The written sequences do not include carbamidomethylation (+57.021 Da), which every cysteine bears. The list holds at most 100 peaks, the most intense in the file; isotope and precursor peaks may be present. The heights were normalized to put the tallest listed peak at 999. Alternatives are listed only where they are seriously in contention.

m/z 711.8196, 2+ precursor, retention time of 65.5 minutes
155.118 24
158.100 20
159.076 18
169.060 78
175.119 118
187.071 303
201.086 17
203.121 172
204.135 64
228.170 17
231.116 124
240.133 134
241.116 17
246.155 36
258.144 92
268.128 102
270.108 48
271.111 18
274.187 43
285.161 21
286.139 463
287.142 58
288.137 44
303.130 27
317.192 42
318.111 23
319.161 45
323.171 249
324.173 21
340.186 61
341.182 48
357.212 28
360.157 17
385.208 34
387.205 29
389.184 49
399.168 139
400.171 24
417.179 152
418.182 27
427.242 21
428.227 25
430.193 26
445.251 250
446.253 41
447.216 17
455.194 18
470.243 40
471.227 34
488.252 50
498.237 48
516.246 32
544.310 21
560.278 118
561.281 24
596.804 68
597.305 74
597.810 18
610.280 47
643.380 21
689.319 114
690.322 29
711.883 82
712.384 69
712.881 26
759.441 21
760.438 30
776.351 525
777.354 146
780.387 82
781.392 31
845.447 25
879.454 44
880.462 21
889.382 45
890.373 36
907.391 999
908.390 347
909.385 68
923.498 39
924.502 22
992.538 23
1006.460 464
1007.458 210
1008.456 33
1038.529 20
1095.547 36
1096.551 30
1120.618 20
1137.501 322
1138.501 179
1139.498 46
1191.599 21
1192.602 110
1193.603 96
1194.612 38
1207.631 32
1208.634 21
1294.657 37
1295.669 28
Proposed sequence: EGVMVMSEDQAAR - firm, 99%
Mods: none
Chemical formula: C56H95N17O22S2
Explained intensity: 73%
Backbone bonds with an ion: 11 of 12
Precursor neutral mass: 1421.625 Da
Ion assignments:
* 159.08 = a2
* 169.06 = b2-18
* 175.12 = y1
* 187.07 = b2
* 203.12 = int(VM-28)
* 231.12 = int(VM)
* 246.16 = y2
* 258.14 = a3
* 268.13 = b3-18
* 286.14 = b3
* 287.14 = b3 isotope
* 288.14 = int(GVM)
* 317.19 = y3
* 387.21 = int(GVMV)
* 389.18 = a4
* 399.17 = b4-18
* 400.17 = b4-18 isotope
* 417.18 = b4
* 418.18 = b4 isotope
* 427.24 = y4-18
* 428.23 = y4-17
* 445.25 = y4
* 446.25 = y4 isotope
* 488.25 = a5
* 498.24 = b5-18
* 516.25 = b5
* 560.28 = y5
* 561.28 = y5 isotope
* 610.28 = y11-17^2
* 689.32 = y6
* 690.32 = y6 isotope
* 776.35 = y7
* 777.35 = y7 isotope
* 889.38 = y8-18
* 890.37 = y8-17
* 907.39 = y8
* 908.39 = y8 isotope
* 909.39 = y8 2nd isotope
* 1006.46 = y9
* 1007.46 = y9 isotope
* 1008.46 = y9 2nd isotope
* 1137.50 = y10
* 1138.50 = y10 isotope
* 1139.50 = y10 2nd isotope

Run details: Species listed for the study: Alteromonas macleodii and Ruegeria pomeroyi DSS-3. Sample details: strain: DSS-3; material: cells; medium: acetate. Digestion protease: trypsin. Data were collected on Orbitrap Fusion.